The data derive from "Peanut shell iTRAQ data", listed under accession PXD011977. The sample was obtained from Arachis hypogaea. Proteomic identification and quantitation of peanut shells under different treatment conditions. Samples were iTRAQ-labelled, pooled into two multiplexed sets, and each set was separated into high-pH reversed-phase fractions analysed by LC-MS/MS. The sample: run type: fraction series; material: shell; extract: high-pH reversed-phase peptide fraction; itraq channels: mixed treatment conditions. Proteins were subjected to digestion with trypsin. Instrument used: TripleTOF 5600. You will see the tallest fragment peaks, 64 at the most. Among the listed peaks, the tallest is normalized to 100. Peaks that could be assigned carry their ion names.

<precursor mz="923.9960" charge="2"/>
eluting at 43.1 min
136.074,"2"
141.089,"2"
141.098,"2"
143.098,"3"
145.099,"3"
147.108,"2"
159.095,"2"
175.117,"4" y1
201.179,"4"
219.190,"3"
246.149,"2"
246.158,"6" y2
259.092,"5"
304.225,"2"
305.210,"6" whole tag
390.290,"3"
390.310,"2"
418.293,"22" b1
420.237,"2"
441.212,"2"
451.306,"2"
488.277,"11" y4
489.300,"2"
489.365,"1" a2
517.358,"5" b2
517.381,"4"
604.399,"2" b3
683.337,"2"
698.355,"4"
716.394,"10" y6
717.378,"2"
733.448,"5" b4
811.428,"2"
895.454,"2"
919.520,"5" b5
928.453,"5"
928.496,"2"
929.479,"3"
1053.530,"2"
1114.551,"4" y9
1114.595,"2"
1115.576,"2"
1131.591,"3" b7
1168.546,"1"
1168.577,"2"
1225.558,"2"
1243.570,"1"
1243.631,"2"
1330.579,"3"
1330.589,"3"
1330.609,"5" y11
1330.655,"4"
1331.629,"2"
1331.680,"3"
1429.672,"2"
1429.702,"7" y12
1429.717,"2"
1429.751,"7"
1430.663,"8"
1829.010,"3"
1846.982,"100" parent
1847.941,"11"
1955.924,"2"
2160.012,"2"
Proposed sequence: (itraq8)-IVSEWPDLDLEAR - high
Calculated monoisotopic mass: 1845.9779 Da; Error: -0.3 ppm; Bond coverage: 9 of 12; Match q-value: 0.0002; Precursor neutral mass: 1845.977 Da